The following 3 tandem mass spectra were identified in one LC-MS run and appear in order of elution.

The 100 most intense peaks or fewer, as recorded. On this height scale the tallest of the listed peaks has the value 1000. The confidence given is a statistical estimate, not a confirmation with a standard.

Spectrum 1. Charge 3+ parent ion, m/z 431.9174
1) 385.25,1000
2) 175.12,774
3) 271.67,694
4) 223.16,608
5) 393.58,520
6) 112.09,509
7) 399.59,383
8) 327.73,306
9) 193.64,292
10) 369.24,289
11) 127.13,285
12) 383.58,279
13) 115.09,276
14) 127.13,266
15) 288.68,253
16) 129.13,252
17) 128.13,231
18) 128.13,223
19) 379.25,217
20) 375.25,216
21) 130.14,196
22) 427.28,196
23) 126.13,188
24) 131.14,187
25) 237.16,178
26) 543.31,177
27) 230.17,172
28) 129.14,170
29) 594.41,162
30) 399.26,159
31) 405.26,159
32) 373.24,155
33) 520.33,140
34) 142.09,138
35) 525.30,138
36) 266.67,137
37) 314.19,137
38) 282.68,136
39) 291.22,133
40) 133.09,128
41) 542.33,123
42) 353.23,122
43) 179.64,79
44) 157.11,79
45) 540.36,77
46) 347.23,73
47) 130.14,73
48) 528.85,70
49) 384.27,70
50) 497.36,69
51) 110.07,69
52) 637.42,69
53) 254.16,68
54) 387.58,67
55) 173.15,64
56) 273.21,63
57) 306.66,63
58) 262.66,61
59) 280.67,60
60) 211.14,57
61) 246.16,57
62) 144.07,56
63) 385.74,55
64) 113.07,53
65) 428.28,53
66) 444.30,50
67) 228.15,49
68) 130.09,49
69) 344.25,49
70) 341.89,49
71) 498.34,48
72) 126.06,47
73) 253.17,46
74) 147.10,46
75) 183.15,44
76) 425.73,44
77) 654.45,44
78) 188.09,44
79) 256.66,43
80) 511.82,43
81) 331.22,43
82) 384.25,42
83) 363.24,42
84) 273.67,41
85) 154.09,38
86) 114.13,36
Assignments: y1 +R at 175.12; y2 +R at 331.22; y3 +L at 444.30; y5 +PL at 654.45; y5(2+) at 327.73; b1(2+) +(+229.16)-R at 193.64; b2(2+) +S at 237.16; b5(2+) +S(+79.97)PL at 425.73; y1-H2O at 157.11; y2-NH3 at 314.19; y3-NH3 at 427.28; y4-NH3 at 540.36; y5-NH3 at 637.42; b2-H2O(2+) at 228.15; b3-H3PO4 at 542.33; b3-H3PO4(2+) at 271.67; p-H3PO4(3+) at 399.26; imm. R-NH3 at 112.09; cleaved tag at 230.17; tag reporter at 126.13; tag reporter at 127.13; tag reporter at 127.13; tag reporter at 128.13; tag reporter at 128.13; tag reporter at 129.13; tag reporter at 129.14; tag reporter at 130.14; tag reporter at 130.14; tag reporter at 131.14; y3-NH3 M+1 at 428.28
Possible sequences:
1. (+229.16)-RSS(+79.97)PLLRR, probability 0.95
Bond coverage: 6 of 7
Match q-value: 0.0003
Neutral mass: 1292.730 Da

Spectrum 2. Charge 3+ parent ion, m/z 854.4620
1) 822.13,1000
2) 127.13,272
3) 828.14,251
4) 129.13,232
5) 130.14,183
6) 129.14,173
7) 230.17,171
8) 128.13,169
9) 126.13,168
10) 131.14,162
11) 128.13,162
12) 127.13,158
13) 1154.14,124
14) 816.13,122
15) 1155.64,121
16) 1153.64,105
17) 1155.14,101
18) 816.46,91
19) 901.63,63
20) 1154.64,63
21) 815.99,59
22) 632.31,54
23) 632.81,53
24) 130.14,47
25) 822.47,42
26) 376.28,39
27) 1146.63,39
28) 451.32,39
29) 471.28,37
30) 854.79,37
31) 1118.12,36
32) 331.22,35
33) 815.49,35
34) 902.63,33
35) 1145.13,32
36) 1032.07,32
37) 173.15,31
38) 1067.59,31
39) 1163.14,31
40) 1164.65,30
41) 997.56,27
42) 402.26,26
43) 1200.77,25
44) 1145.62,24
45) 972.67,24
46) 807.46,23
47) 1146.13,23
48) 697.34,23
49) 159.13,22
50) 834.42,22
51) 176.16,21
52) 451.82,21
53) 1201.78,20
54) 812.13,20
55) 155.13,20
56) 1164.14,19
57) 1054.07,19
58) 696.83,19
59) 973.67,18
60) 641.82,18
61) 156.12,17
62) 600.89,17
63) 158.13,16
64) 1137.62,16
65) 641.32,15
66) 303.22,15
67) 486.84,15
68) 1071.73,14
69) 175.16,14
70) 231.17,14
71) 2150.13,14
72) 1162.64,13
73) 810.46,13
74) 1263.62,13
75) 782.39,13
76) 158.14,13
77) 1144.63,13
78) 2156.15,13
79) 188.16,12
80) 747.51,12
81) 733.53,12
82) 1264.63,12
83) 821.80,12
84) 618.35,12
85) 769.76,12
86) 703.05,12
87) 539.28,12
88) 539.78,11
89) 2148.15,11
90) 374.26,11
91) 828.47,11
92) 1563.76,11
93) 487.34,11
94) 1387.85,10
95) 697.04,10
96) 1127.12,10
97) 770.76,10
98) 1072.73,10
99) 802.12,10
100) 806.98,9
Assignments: y1 +K(+229.16) at 376.28; y2 +K(+229.16) at 733.53; y4 +PA at 901.63; y4(2+) at 451.32; y5 +A at 972.67; y5(2+) at 486.84; y6 +V at 1071.73; y7 +E at 1200.77; y7(2+) at 600.89; y11(2+) at 815.49; b1 +(+229.16)-T at 331.22; b2 +A at 402.26; b3-H3PO4 at 471.28; b4-H3PO4 at 618.35; b6-H3PO4 at 834.42; b8-H3PO4(2+) at 539.28; b10-H3PO4 at 1263.62; b10-H3PO4(2+) at 632.31; b11-H3PO4(2+) at 696.83; a1 at 303.22; a2 at 374.26; p-H3PO4(3+) at 821.80; cleaved tag at 230.17; tag reporter at 126.13; tag reporter at 127.13; tag reporter at 127.13; tag reporter at 128.13; tag reporter at 128.13; tag reporter at 129.13; tag reporter at 129.14; tag reporter at 130.14; tag reporter at 130.14; tag reporter at 131.14; cleaved tag M+1 at 231.17; y4(2+) M+1 at 451.82; y5(2+) M+1 at 487.34; b8-H3PO4(2+) M+1 at 539.78; b10-H3PO4(2+) M+1 at 632.81; b11-H3PO4(2+) M+1 at 697.34; y11(2+) M+1 at 815.99; y4 M+1 at 902.63; y5 M+1 at 973.67; y6 M+1 at 1072.73; y7 M+1 at 1201.78; b10-H3PO4 M+1 at 1264.63
Possible sequences:
1. (+229.16)-TAS(+79.97)FSESRADEVAPAK(+229.16)K(+229.16), probability 0.85
2. (+229.16)-TASFS(+79.97)ESRADEVAPAK(+229.16)K(+229.16), probability 0.15
The doubt is over which residue is modified.
Bond coverage: 9 of 16
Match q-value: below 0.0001
Neutral mass: 2560.364 Da

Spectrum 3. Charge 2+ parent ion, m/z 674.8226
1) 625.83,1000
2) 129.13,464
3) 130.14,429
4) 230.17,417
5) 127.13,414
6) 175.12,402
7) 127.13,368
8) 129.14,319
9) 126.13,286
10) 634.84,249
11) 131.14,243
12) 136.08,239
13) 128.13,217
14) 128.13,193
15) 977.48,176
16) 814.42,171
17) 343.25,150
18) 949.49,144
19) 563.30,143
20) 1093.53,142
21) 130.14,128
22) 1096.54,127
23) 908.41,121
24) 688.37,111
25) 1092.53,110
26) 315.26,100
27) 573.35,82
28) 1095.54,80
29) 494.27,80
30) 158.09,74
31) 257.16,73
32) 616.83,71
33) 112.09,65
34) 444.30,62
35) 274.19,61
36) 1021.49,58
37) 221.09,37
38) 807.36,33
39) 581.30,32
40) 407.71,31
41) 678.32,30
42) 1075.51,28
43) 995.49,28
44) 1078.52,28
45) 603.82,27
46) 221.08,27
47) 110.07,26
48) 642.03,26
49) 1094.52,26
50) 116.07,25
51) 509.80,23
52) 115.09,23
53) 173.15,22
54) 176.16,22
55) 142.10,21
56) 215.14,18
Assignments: y1 +R at 175.12; y2 +V at 274.19; y4 +GY at 494.27; b1 +(+229.16)-L at 343.25; b2 +T at 444.30; b3 +E at 573.35; b4 +D at 688.37; y1-NH3 at 158.09; y2-NH3 at 257.16; y5-H3PO4 at 563.30; y6-H3PO4 at 678.32; y7-H3PO4 at 807.36; y8-H3PO4 at 908.41; b6-H3PO4 at 814.42; b7-H3PO4 at 977.48; a1 at 315.26; p-H3PO4(2+) at 625.83; int GY at 221.09; imm. R-NH3 at 112.09; imm. Y at 136.08; cleaved tag at 230.17; tag reporter at 126.13; tag reporter at 127.13; tag reporter at 127.13; tag reporter at 128.13; tag reporter at 128.13; tag reporter at 129.13; tag reporter at 129.14; tag reporter at 130.14; tag reporter at 130.14; tag reporter at 131.14
Possible sequences:
1. (+229.16)-LTEDS(+79.97)GYVR, probability 0.99
Bond coverage: 7 of 8
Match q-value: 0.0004
Neutral mass: 1347.631 Da

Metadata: The sample was sourced from Mus musculus. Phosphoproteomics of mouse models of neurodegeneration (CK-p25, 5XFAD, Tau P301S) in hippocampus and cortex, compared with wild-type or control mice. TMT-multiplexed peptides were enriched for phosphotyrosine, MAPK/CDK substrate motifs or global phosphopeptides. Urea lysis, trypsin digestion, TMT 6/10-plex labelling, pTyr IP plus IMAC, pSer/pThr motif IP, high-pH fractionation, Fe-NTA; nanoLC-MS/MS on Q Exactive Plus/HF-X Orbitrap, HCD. Cleavage enzyme: trypsin. Fragmentation by HCD.